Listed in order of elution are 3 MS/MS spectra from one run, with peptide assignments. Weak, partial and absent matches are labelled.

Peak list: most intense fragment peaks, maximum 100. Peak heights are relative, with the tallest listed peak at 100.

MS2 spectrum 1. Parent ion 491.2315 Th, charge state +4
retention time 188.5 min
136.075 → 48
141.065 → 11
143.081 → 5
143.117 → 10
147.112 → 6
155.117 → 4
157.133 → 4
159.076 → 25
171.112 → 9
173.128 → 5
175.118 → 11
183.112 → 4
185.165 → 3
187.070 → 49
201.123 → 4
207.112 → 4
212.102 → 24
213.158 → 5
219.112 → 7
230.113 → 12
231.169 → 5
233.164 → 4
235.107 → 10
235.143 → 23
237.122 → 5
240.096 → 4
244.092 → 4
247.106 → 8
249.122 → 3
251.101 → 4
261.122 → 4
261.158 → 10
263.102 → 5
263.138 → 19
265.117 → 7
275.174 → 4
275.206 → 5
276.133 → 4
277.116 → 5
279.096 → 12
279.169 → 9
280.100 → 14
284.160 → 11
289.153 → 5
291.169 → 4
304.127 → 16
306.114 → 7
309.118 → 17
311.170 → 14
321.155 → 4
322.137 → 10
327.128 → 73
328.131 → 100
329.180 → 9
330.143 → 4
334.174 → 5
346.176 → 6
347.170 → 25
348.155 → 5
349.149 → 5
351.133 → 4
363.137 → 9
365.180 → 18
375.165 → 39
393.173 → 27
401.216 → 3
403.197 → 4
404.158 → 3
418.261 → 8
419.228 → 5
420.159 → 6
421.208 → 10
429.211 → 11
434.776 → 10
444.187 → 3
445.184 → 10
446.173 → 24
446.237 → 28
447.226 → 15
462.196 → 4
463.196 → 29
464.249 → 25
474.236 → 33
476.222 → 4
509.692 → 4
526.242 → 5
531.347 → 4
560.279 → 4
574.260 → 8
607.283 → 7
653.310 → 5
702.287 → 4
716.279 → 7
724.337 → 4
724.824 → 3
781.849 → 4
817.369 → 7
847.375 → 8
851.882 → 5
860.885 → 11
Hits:
#1 AAVSADSSGSFIGGGELASLK with a calcium ion in place of two protons (+37.947 Da) (unlocalised) (prob. 0.40)
#2 none of these (prob. 0.60)
Peak identities:
147.112: y1
418.261: y4
531.347: y5
724.337: y15^2
781.849: y16^2
817.369: y17^2
860.885: y18^2
143.081: b2
329.180: b4
201.123: y4-NH3^2
851.882: y18-H2O^2
311.170: b4-H2O

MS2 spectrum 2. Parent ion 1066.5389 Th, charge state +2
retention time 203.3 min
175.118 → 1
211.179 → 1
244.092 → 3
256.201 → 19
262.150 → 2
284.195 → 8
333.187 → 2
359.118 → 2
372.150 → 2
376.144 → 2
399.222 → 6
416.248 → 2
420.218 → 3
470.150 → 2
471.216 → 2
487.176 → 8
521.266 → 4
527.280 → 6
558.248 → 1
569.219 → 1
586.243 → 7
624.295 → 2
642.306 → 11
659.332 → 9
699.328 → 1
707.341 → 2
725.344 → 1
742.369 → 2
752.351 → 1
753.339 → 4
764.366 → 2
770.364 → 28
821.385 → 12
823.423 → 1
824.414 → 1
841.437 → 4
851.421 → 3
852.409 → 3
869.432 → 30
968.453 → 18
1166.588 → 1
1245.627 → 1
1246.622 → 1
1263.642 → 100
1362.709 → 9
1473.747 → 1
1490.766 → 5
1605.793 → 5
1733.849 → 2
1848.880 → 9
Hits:
#1 [+57.0215]-LIDQDQVPVVFGGWTSASR (prob. 0.50)
#2 none of these (prob. 0.50)
Peak identities:
175.118: y1
262.150: y2
333.187: y3
420.218: y4
521.266: y5
707.341: y6
764.366: y7
821.385: y8
968.453: y9
1166.588: y11
1263.642: y12
1362.709: y13
1490.766: y14
1605.793: y15
1733.849: y16
1848.880: y17
284.195: b2
399.222: b3
527.280: b4
642.306: b5
770.364: b6
869.432: b7
1245.627: y12-H2O
1246.622: y12-NH3
1473.747: y14-NH3
624.295: b5-H2O
752.351: b6-H2O
753.339: b6-NH3
851.421: b7-H2O
852.409: b7-NH3
256.201: a2
742.369: a6
841.437: a7
244.092: int DQ
359.118: int DQD
372.150: int QDQ
471.216: int QDQV
487.176: int DQDQ

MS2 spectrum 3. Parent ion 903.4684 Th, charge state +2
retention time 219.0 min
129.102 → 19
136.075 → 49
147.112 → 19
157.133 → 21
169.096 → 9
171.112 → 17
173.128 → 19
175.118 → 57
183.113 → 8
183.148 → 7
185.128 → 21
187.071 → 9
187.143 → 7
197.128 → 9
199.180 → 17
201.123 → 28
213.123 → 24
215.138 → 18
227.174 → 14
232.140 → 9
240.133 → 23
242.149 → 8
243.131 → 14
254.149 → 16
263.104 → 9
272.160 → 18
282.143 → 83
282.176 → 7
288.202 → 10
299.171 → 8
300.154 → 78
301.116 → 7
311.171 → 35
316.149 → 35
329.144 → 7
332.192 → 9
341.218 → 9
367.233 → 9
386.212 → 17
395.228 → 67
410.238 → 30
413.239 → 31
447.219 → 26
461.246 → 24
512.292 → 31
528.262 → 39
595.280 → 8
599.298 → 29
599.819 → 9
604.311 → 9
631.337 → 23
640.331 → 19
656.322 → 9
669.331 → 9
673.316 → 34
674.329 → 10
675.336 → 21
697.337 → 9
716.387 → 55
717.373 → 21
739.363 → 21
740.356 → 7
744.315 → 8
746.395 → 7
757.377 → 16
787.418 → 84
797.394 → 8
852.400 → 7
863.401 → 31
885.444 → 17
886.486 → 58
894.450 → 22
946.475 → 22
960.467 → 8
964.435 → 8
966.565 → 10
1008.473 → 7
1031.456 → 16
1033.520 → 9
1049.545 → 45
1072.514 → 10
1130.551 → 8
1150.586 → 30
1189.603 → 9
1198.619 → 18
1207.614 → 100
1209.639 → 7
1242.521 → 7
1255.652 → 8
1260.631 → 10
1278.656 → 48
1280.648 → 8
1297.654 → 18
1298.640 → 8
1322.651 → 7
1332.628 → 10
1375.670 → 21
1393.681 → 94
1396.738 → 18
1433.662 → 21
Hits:
#1 [+27.9949]-ALSIDAGTYVAGFSHLR (prob. 0.90)
PTMs: formylation on the N-terminus
Mass error: +6.3 ppm
Share of listed intensity explained: 60%
Stretches of unproven order: A1-L2, G12-F13, S14-H15
Peak identities:
175.118: y1
288.202: y2
512.292: y4
716.387: y6
787.418: y7
886.486: y8
1049.545: y9
1150.586: y10
1207.614: y11
604.311: y11^2
1278.656: y12
1393.681: y13
697.337: y13^2
797.394: y15^2
213.123: b2
300.154: b3
413.239: b4
528.262: b5
599.298: b6
656.322: b7
757.377: b8
1189.603: y11-H2O
1260.631: y12-H2O
1375.670: y13-H2O
282.143: b3-H2O
395.228: b4-H2O
739.363: b8-H2O
1072.514: b11-H2O
185.128: a2
272.160: a3
894.450: parent-H2O^2
171.112: int VA
173.128: int LS-CO
183.113: int LS-H2O
187.071: int DA
201.123: int LS
316.149: int SID
136.075: Y immonium

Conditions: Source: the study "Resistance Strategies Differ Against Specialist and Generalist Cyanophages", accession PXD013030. The sample: organism: Synechococcus; treatment: cyanophage infection. Digestion was done with trypsin. The mass spectrometer used was Q Exactive, with HCD as the fragmentation method.